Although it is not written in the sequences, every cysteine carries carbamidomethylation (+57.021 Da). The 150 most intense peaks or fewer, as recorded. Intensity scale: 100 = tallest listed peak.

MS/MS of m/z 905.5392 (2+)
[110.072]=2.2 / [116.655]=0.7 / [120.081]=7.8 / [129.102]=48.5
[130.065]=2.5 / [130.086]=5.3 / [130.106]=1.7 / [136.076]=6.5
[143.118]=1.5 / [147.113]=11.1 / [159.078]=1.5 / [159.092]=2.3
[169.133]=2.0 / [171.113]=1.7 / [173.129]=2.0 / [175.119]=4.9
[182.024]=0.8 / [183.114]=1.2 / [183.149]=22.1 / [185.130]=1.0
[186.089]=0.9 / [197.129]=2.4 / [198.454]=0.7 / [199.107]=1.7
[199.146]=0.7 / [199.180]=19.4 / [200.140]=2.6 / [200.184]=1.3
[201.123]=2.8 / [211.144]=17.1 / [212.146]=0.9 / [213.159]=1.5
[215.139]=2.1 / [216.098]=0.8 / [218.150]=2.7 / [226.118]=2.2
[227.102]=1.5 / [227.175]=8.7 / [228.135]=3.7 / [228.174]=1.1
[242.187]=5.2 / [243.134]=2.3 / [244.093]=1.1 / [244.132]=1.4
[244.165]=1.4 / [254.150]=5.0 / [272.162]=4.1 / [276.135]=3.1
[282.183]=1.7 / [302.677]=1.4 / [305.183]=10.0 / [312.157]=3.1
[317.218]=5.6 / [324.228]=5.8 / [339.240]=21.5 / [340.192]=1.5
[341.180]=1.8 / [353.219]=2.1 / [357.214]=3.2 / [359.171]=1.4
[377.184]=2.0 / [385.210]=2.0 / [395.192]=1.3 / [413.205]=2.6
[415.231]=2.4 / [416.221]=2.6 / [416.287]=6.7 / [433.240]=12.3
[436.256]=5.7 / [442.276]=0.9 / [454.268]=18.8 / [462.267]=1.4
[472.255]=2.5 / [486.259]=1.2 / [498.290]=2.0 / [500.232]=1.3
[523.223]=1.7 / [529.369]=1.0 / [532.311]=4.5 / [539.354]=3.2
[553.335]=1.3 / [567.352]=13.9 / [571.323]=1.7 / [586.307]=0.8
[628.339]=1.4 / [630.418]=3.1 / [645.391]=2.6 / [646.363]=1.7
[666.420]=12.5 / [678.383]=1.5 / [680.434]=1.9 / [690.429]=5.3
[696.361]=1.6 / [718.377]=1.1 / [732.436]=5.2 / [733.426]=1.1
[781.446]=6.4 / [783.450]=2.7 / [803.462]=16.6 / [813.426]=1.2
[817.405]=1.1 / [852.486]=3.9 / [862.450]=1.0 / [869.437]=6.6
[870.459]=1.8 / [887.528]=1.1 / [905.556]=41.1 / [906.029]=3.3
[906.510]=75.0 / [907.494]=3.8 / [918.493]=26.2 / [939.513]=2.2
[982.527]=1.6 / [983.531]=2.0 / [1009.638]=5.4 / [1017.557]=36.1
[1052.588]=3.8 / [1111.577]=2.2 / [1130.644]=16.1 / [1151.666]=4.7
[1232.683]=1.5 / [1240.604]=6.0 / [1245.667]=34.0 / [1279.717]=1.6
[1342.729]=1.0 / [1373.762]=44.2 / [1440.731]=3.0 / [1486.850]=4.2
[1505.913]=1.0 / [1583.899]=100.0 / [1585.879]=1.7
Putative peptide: LIPLKDIVDASLVQSAK
Conf.: 99%
Also possible: n/a
Calculated monoisotopic mass: 1809.0612 Da
Precursor error: +1.5 ppm
Backbone bonds with an ion: 14 of 16
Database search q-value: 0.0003
Taxon: Brachypodium distachyon
Measured neutral mass: 1809.064 Da
Residues whose order the peaks leave open: A10-S11
Annotated peaks:
- 129.102: y1-H2O
- 130.086: y1-NH3
- 130.106: y1-H2O isotope
- 147.113: y1
- 159.078: int(AS)
- 183.149: int(IP-CO)
- 199.180: a2
- 200.140: y2-H2O
- 200.184: a2 isotope
- 201.123: y2-NH3
- 211.144: int(IP)
- 212.146: int(IP) isotope
- 213.159: int(IV)
- 216.098: int(QS)
- 218.150: y2
- 227.175: b2
- 228.135: int(VQ)
- 242.187: int(LK)
- 254.150: int(ASL-H2O)
- 272.162: int(ASL)
- 305.183: y3
- 324.228: b3
- 339.240: int(PLK)
- 357.214: int(LKD)
- 415.231: y4-H2O
- 433.240: y4
- 454.268: int(PLKD)
- 532.311: y5
- 567.352: int(PLKDI)
- 645.391: y6
- 666.420: int(PLKDIV)
- 678.383: y13-H2O^2
- 680.434: b6
- 783.450: y15-H2O^2
- 803.462: y8
- 918.493: y9
- 1017.557: y10
- 1130.644: y11
- 1245.667: y12
- 1373.762: y13
- 1486.850: y14
- 1583.899: y15

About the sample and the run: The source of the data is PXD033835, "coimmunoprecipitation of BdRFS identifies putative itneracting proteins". The sample was obtained from Brachypodium distachyon. Conditions of this sample: material: leaf; health: healthy; extract: co-immunoprecipitation eluate, in-gel trypsin digest. The sample was digested using trypsin. Analysis was carried out on Q Exactive HF. Multiply charged fragments may be listed at their singly charged m/z, since the data were charge-deconvoluted.